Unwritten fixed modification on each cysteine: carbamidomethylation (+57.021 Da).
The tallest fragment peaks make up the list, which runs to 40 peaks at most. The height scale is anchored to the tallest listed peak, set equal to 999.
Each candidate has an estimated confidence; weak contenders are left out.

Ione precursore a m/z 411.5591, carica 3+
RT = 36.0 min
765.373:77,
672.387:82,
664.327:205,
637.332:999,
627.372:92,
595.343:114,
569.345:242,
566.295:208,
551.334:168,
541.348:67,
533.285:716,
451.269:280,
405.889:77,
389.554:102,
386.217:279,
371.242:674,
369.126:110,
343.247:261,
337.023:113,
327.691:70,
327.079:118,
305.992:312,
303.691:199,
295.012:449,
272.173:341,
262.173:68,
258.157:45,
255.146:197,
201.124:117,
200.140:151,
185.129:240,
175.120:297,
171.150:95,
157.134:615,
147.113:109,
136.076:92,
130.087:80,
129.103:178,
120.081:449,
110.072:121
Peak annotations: 120.081 is Imm-F; 175.120 is y1; 255.146 is y2-NH3; 258.157 is b2; 272.173 is y2; 343.247 is a3; 371.242 is b3; 386.217 is y3; 451.269 is b4-NH3; 533.285 is y4; 541.348 is a5; 551.334 is b5-H2O; 569.345 is b5; 664.327 is y5; 765.373 is y6
Assignment: RTIPTMFNPR (confidence 99%)
Elemental formula: C54H89N17O14S
Error: +4.8 ppm
Explained intensity: 47%
Cleavages seen: 8 of 9
From protein: Kelch-like protein 10 (KLHL10, Q6JEL2)
Residues: 508-517
Species: Homo sapiens
Observed mass: 1231.655 Da

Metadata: Organism(s): Homo sapiens. Ion dissociation was performed by HCD.